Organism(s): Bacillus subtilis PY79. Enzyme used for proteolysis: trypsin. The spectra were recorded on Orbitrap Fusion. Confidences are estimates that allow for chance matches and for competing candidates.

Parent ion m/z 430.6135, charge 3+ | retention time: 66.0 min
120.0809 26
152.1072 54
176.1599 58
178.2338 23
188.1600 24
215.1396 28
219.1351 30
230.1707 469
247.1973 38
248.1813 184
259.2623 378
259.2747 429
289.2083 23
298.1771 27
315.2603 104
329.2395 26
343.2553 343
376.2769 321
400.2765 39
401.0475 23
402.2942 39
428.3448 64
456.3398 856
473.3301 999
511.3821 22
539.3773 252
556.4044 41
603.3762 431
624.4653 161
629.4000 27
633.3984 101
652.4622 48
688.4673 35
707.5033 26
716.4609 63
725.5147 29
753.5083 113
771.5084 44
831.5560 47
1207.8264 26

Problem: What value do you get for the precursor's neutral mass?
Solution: The value is 1288.819 Da, the product of (m/z − 1.00728) and 3.

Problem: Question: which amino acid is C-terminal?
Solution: It is lysine (K).

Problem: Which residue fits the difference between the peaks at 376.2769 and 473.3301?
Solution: A gap of 97.0532 fits proline (P), residue mass 97.0528.

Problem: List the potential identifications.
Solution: [TMT6plex]-LLM[Oxidation]LTPK[TMT6plex] [0.99]

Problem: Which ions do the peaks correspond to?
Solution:
| m/z | ion |
|---|---|
| 376.2769 | y1 |
| 473.3301 | y2 |
| 343.2553 | b1 |
| 456.3398 | b2 |
| 603.3762 | b3 |
| 716.4609 | b4 |
| 539.3773 | b3-CH4SO |
| 652.4622 | b4-CH4SO |
| 753.5083 | b5-CH4SO |
| 315.2603 | a1 |
| 428.3448 | a2 |
| 688.4673 | a4 |
| 215.1396 | internal LT |
| 230.1707 | whole tag |

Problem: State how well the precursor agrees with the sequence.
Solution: The m/z calculates to 430.6138, so the error is -0.6 ppm.

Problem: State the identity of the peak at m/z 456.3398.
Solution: The ion b2 gives the peak at m/z 456.3398; it corresponds to the first 2 residues (LL), charge 1+.

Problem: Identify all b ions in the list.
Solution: b1, b2, b3 and b4.